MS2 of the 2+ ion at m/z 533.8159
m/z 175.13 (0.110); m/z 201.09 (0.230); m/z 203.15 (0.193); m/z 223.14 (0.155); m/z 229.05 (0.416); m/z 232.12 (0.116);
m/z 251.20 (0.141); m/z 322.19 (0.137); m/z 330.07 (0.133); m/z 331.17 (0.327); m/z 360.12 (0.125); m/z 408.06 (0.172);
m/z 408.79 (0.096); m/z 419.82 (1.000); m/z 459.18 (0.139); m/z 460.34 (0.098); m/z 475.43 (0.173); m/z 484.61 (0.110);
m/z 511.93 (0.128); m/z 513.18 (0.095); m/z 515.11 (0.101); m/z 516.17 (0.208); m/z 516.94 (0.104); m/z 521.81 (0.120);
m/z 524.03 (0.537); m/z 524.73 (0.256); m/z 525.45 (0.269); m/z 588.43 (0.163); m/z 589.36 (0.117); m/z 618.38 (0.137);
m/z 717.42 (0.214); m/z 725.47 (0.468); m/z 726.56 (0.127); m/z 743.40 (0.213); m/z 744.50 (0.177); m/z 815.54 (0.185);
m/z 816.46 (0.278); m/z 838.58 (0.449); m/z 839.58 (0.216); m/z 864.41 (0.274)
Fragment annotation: 331.17 = y3+ +ALK, 725.47 = y7+, 838.58 = y8+ +I, 419.82 = y8++, 229.05 = b2+ +VE, 201.09 = a2+, 524.73 = precursor-H2O++, 726.56 = y7+ 13C, 839.58 = y8+ 13C
Hits:
* VEIGSHIALK (99%)
PTMs: none
Molecular formula: C48H83N13O14
Monoisotopic mass: 1065.6182 Da
Intensity explained: 40%
Bond coverage: 3 of 9
Protein's organism: Trypanosoma brucei

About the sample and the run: This one is from Trypanosoma brucei brucei TREU927. Sample conditions: strain: TREU927; material: affinity-purified mitoribosomal small subunit assembly intermediate. The protease used was trypsin. Acquisition instrument: LTQ Orbitrap Elite. The fragment scans are low resolution (about ±0.5 m/z).